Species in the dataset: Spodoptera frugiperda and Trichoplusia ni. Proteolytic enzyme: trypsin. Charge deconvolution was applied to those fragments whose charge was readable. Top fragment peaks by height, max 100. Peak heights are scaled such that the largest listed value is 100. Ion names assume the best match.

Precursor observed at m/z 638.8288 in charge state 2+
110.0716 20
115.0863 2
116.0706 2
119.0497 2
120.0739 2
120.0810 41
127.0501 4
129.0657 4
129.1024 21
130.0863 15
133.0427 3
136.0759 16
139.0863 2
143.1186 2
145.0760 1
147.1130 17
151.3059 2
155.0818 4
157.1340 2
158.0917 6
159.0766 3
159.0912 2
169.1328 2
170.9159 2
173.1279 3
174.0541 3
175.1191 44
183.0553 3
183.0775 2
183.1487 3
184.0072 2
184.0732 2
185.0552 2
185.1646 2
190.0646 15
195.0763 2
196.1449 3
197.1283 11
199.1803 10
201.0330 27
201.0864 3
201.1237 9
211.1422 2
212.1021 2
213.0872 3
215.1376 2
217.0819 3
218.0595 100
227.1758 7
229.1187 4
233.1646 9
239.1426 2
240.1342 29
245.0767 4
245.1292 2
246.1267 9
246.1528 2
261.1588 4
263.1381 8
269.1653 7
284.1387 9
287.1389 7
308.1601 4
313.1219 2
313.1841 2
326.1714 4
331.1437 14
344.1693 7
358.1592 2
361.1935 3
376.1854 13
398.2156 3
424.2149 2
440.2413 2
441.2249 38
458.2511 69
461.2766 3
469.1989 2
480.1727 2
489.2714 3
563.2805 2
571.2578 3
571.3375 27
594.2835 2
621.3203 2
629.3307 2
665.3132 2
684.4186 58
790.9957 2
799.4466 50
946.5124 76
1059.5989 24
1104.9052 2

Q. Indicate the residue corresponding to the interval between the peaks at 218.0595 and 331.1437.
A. Taking the difference yields 113.0842, in agreement with leucine or isoleucine (L/I), residue mass 113.0841.

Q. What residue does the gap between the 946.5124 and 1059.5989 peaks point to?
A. Gap of 113.0865 observed, consistent with residue mass 113.0841 for leucine or isoleucine (L/I).

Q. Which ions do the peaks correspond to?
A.
- F immonium, 120.0810
- C(cam) immonium, 133.0427
- y1-NH3, 158.0917
- W immonium, 159.0912
- y1, 175.1191
- IP-CO internal, 183.1487
- a2, 190.0646
- II-CO internal, 199.1803
- DI-CO internal, 201.1237
- IP internal, 211.1422
- b2, 218.0595
- II internal, 227.1758
- DI internal, 229.1187
- IF-CO internal, 233.1646
- IF internal, 261.1588
- PW internal, 284.1387
- b3, 331.1437
- y2-NH3, 344.1693
- IFD internal, 376.1854
- y3-H2O, 440.2413
- y3-NH3, 441.2249
- y3, 458.2511
- IFDI internal, 489.2714
- y4, 571.3375
- y5, 684.4186
- y6, 799.4466
- y7, 946.5124
- y8, 1059.5989

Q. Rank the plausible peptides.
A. GC(cam)IFDIIPWR (very strong, 99%)

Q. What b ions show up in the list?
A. b2 and b3.